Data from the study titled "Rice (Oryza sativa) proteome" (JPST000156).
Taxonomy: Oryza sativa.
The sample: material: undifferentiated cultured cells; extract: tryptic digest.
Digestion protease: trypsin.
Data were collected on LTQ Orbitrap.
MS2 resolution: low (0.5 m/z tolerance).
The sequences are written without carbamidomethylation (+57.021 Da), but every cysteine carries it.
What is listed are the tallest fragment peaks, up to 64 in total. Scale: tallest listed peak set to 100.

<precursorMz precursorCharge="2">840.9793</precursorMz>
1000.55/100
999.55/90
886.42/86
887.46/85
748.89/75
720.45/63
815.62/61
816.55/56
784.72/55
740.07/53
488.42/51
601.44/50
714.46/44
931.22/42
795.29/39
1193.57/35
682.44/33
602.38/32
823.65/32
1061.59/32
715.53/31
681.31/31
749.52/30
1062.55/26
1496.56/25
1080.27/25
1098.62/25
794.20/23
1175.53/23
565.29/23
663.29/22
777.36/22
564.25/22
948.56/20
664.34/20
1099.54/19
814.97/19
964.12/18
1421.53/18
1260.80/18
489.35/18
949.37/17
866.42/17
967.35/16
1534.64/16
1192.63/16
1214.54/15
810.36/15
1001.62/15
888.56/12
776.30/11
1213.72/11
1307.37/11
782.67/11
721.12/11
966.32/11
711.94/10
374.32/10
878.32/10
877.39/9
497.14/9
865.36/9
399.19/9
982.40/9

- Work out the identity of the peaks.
  y3 374.32, y4 488.42, y5 601.44, y6 714.46, y7 815.62, y8 886.42, y9 999.55, y10 1098.62, y11 1213.72, y13++ 720.45, y14 1496.56, y14++ 748.89, b7 682.44, b8 795.29, b9 866.42, b10 967.35, b12 1193.57, b15 1534.64, b6-H2O 565.29, b8-H2O 777.36, b12-H2O 1175.53, y4 13C 489.35, y10 13C 1099.54

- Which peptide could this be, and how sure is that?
  AIGPEDVLATLLNNLK, 99%

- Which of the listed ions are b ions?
  b7, b8, b9, b10, b12 and b15.

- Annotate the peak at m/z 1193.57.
  m/z 1193.57 is labelled b12, which refers to the first 12 residues (AIGPEDVLATLL), charge 1+.